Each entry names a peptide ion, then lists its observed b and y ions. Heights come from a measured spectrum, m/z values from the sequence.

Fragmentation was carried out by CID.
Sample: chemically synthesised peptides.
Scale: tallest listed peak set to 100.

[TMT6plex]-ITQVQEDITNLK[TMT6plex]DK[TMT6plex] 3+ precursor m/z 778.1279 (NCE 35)
343.25/40.6 b1;376.28/76.6 y1;424.78/7.8 y3 2+;444.30/9.4 b2
481.33/14.1 y4 2+;491.30/20.3 y2;538.35/17.2 y5 2+;572.36/29.7 b3
588.87/17.2 y6 2+;645.41/90.6 y7 2+;671.43/32.8 b4;702.93/15.6 y8 2+
767.45/20.3 y9 2+;799.49/18.8 b5;831.48/23.4 y10 2+;848.56/18.8 y3
881.01/18.8 y11 2+;921.54/28.1 b12 2+;928.53/14.1 b6;945.04/14.1 y12 2+
961.64/7.8 y4;979.05/75.0 b13 2+;995.56/100.0 y13 2+;1043.56/76.6 b7
1075.69/10.9 y5;1156.64/9.4 b8;1176.74/15.6 y6;1257.69/4.7 b9
1289.82/6.2 y7;1371.73/3.1 b10;1404.85/3.1 y8;1484.82/4.7 b11
1533.89/3.1 y9

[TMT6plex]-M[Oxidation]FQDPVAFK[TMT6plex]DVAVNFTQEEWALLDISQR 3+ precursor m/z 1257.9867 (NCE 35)
390.21/2.2 y3;503.29/13.0 y4;618.32/6.5 y5;652.33/2.2 b3
731.40/4.3 y6;767.36/19.6 b4;769.93/4.3 b9 2+;827.44/10.9 b10 2+
844.49/10.9 y7;876.97/4.3 b11 2+;912.49/6.5 b12 2+;915.53/8.7 y8
962.03/10.9 b13 2+;963.48/6.5 b6;974.99/2.2 y16 2+;1010.51/2.2 y17 2+
1019.05/4.3 b14 2+;1034.52/4.3 b7;1092.58/13.0 b15 2+;1101.61/10.9 y9
1117.56/2.2 y19 2+;1143.11/4.3 b16 2+;1181.59/4.3 b8;1207.14/13.0 b17 2+
1230.65/47.8 y10;1271.66/4.3 b18 2+;1336.18/6.5 b19 2+;1359.69/6.5 y11
1369.72/4.3 y21 2+;1405.24/10.9 y22 2+;1429.22/6.5 b20 2+;1464.74/6.5 b21 2+
1487.75/4.3 y12;1503.30/100.0 y24 2+;1521.28/8.7 b22 2+;1538.84/2.2 b9
1560.81/8.7 y25 2+;1588.80/8.7 y13;1635.33/30.4 b24 2+;1691.88/6.5 b25 2+
1698.38/4.3 y27 2+;1735.86/6.5 y14;1799.42/6.5 b27 2+;1849.91/8.7 y15
1948.98/2.2 y16

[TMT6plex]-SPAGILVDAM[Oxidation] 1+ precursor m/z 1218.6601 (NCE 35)
485.29/4.0 b3;542.31/7.0 b4;655.40/21.0 b5;768.48/29.0 b6
867.55/41.0 b7;902.47/19.0 y9;982.58/100.0 b8;1053.61/43.0 b9

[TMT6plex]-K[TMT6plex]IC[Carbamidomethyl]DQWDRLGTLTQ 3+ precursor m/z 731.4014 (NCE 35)
248.12/9.0 y2;294.22/6.0 b1 2+;350.76/10.0 b2 2+;394.73/1.0 y7 2+
430.78/9.0 b3 2+;452.25/6.0 y8 2+;462.26/2.0 y4;488.29/100.0 b4 2+
545.29/2.0 y9 2+;552.32/15.0 b5 2+;587.43/10.0 b1;609.32/13.0 y10 2+
632.36/3.0 y6;645.36/20.0 b6 2+;666.83/25.0 y11 2+;700.51/8.0 b2
702.87/80.0 b7 2+;780.92/13.0 b8 2+;788.46/38.0 y7;803.39/2.0 y13 2+
837.46/9.0 b9 2+;860.54/4.0 b3;865.97/17.0 b10 2+;903.49/15.0 y8
916.50/22.0 b11 2+;973.04/46.0 b12 2+;975.57/29.0 b4;1023.56/46.0 b13 2+
1089.57/6.0 y9;1103.63/2.0 b5;1217.63/27.0 y10;1289.71/2.0 b6
1332.65/3.0 y11;1404.73/3.0 b7;1492.68/3.0 y12;1605.77/2.0 y13

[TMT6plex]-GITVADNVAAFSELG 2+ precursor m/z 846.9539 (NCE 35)
400.28/10.0 b2;405.20/25.0 y4;501.32/15.0 b3;552.27/20.0 y5
600.39/30.0 b4;623.30/25.0 y6;671.43/25.0 b5;694.34/30.0 y7
786.46/15.0 b6;793.41/20.0 y8;900.50/15.0 b7;907.45/10.0 y9
999.57/70.0 b8;1022.48/15.0 y10;1070.60/70.0 b9;1093.52/10.0 y11
1141.64/80.0 b10;1192.58/10.0 y12;1288.71/100.0 b11;1293.63/10.0 y13
1375.74/10.0 b12

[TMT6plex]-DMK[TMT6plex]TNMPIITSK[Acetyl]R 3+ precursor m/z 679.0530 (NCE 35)
345.20/17.0 b1;380.24/2.0 y6 2+;417.25/7.0 b3 2+;428.77/4.0 y7 2+
432.26/4.0 y3;467.78/5.0 b4 2+;476.24/8.0 b2;494.29/3.0 y8 2+
524.80/100.0 b5 2+;533.30/13.0 y4;551.31/2.0 y9 2+;590.32/83.0 b6 2+
601.83/11.0 y10 2+;638.84/22.0 b7 2+;646.39/27.0 y5;695.39/44.0 b8 2+
751.93/30.0 b9 2+;759.47/13.0 y6;780.46/15.0 y11 2+;802.45/11.0 b10 2+
833.50/2.0 b3;845.98/27.0 y12 2+;856.53/79.0 y7;931.02/14.0 b12 2+
934.54/2.0 b4;987.57/10.0 y8;1048.59/4.0 b5;1101.61/4.0 y9
1179.63/4.0 b6;1202.66/10.0 y10

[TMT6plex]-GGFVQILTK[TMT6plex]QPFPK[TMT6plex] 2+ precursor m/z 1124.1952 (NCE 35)
344.21/3.0 b2;376.28/10.0 y1;473.33/99.0 y2;491.28/18.0 b3
590.35/19.0 b4;620.40/9.0 y3;652.41/4.0 y7 2+;701.94/13.0 b9 2+
708.95/5.0 y8 2+;717.45/87.0 y4;718.41/72.0 b5;765.97/41.0 b10 2+
814.50/11.0 b11 2+;829.52/22.0 y10 2+;831.49/49.0 b6;845.51/8.0 y5
879.06/5.0 y11 2+;888.03/36.0 b12 2+;936.56/4.0 b13 2+;944.58/47.0 b7
952.59/3.0 y12 2+;981.10/5.0 y13 2+;1045.62/49.0 b8;1202.77/24.0 y6
1303.81/40.0 y7;1402.88/39.0 b9;1416.90/39.0 y8;1529.98/20.0 y9
1530.94/100.0 b10;1627.99/2.0 b11;1658.04/13.0 y10;1757.11/4.0 y11
1775.06/42.0 b12;1872.11/2.0 b13;1904.18/1.0 y12

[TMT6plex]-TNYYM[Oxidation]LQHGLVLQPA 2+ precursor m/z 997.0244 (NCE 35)
648.82/3.0 b8 2+;677.33/5.0 b9 2+;733.87/15.0 b10 2+;771.39/1.0 b4
774.90/2.0 y13 2+;783.40/26.0 b11 2+;831.92/2.0 y14 2+;834.48/2.0 y8
839.94/22.0 b12 2+;903.97/100.0 b13 2+;918.42/2.0 b5;952.50/5.0 b14 2+
1031.51/1.0 b6;1159.57/4.0 b7;1296.62/3.0 b8;1466.73/1.0 b10
1565.80/1.0 b11;1678.88/2.0 b12

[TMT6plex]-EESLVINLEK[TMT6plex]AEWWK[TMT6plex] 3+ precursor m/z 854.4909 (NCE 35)
359.21/14.0 b1;376.28/47.4 y1;439.24/3.5 y4 2+;474.76/7.0 y5 2+
488.26/21.1 b2;562.36/31.6 y2;575.29/15.8 b3;653.39/42.1 y6 2+
688.37/33.3 b4;717.91/19.3 y7 2+;748.43/59.7 y3;774.45/28.1 y8 2+
787.44/49.1 b5;807.48/54.4 b10 2+;831.47/26.3 y9 2+;843.00/29.8 b11 2+
877.48/28.1 y4;888.02/42.1 y10 2+;900.52/24.6 b6;907.52/100.0 b12 2+
937.55/29.8 y11 2+;948.51/28.1 y5;994.09/8.8 y12 2+;1000.56/50.9 b13 2+
1014.57/15.8 b7;1037.61/22.8 y13 2+;1093.60/36.8 b14 2+;1102.13/38.6 y14 2+
1127.65/12.3 b8;1256.69/15.8 b9;1305.77/10.5 y6;1434.81/3.5 y7
1547.90/3.5 y8;1661.94/5.3 y9

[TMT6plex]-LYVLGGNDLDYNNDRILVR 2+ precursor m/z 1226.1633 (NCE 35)
500.36/10.8 y4;506.32/12.2 b2;605.39/18.9 b3;639.33/6.8 y10 2+
656.46/33.8 y5;718.47/16.2 b4;753.39/1.4 y12 2+;771.48/2.7 y6
775.49/8.1 b5;810.41/1.4 y13 2+;832.51/4.1 b6;867.43/2.7 y15 2+
885.53/2.7 y7;923.97/2.7 y16 2+;946.56/8.1 b7;973.51/2.7 y17 2+
976.49/5.4 b15 2+;999.57/4.1 y8;1033.03/4.1 b16 2+;1055.04/4.1 y18 2+
1061.58/67.6 b8;1089.57/5.4 b17 2+;1139.11/4.1 b18 2+;1162.63/91.9 y9
1174.67/14.9 b9;1277.66/2.7 y10;1289.69/100.0 b10;1390.74/23.0 y11
1452.76/2.7 b11;1505.77/2.7 y12;1566.80/2.7 b12;1676.84/1.4 y14
1680.84/1.4 b13;1795.87/18.9 b14

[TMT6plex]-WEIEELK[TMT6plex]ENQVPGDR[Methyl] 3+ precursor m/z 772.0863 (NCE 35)
304.16/2.0 y2;343.19/1.0 y6 2+;361.18/1.0 y3;400.21/2.0 y7 2+
416.25/10.0 b1;458.24/37.0 y4;545.29/22.0 b2;557.30/9.0 y5
643.36/9.0 y9 2+;658.38/11.0 b3;685.36/5.0 y6;693.91/35.0 b7 2+
699.90/33.0 y10 2+;758.43/26.0 b8 2+;764.42/10.0 y11 2+;787.42/15.0 b4
799.41/16.0 y7;815.45/22.0 b9 2+;828.94/9.0 y12 2+;879.48/100.0 b10 2+
885.48/30.0 y13 2+;916.46/25.0 b5;928.45/79.0 y8;950.00/24.0 y14 2+
977.54/1.0 b12 2+;1006.05/3.0 b13 2+;1029.55/7.0 b6;1063.56/99.0 b14 2+
1285.71/2.0 y9;1386.80/4.0 b7;1515.85/1.0 b8

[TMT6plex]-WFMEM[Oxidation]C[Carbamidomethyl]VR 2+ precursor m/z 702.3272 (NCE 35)
274.19/3.0 y2;355.65/1.0 y5 2+;416.25/49.0 b1;434.22/8.0 y3
494.71/8.0 y7 2+;563.32/29.0 b2;581.25/36.0 y4;710.30/3.0 y5
823.40/100.0 b4;841.34/18.0 y6;970.44/13.0 b5;988.40/51.0 y7
1130.47/13.0 b6;1229.54/15.0 b7